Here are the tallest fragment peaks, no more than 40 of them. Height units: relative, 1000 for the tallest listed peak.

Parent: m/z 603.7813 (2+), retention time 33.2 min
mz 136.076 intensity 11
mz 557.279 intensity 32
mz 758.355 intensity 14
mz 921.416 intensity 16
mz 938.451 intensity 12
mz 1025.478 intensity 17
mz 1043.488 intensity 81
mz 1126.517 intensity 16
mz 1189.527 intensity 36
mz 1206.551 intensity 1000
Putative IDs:
#1 RERDAFYSY (prob. 90%)
Theoretical neutral mass: 1205.5465 Da
Error: +1.3 ppm
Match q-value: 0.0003
Protein: CST complex subunit STN1 (STN1, Q9H668)
Protein's organism: Homo sapiens
Observed mass: 1205.548 Da
Order taken from the database: R1-E2, R3-D4, A5-Y7
Annotated peaks: imm. Y (136.076), b4 (557.279), b6-NH3 (758.355), y7 (921.416), b7 (938.451), b8 (1025.478), precursor (1206.551)

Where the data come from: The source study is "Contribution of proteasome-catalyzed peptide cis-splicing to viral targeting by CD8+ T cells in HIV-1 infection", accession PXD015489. Sample from Homo sapiens. Digestion protocol: none (no protease). Tandem mass spectra were obtained on Orbitrap Fusion Lumos.